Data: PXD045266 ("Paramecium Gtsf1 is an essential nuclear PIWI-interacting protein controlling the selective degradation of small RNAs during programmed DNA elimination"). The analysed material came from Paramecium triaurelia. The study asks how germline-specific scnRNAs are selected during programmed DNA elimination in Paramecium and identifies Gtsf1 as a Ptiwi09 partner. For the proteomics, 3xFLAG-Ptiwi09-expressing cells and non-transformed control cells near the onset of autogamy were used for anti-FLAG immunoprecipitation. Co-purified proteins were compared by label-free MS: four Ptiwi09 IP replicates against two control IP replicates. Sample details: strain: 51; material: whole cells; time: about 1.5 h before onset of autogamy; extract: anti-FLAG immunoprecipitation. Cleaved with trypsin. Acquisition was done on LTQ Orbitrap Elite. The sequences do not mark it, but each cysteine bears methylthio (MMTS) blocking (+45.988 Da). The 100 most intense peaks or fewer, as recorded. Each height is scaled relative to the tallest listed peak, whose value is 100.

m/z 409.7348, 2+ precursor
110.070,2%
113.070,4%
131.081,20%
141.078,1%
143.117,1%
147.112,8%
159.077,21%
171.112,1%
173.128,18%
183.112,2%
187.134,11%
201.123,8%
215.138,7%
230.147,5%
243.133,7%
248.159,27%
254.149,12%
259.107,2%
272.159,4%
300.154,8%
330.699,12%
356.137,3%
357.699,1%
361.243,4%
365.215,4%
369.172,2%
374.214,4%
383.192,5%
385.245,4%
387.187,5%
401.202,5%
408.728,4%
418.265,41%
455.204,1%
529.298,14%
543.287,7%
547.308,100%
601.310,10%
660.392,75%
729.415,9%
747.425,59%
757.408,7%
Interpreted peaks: 131.081 a2, 143.117 GI-CO internal, 147.112 y1, 159.077 b2, 171.112 GI internal, 201.123 y4-NH3++, 215.138 IT internal, 230.147 y2-H2O, 243.133 IE internal, 248.159 y2, 254.149 b3-H2O, 272.159 b3, 300.154 IEG internal, 330.699 y6++, 361.243 y3, 374.214 y7++, 383.192 b4-H2O, 387.187 SIEG internal, 401.202 b4, 418.265 y4, 529.298 y5-H2O, 547.308 y5, 660.392 y6, 729.415 y7-H2O, 747.425 y7
Putative peptide: ASIEGITK
Reliability: secure, 99%
Competing matches: none in contention
Chemical formula: C35H63N9O13; Precursor error: +0.6 ppm; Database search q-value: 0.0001; Neutral mass: 817.455 Da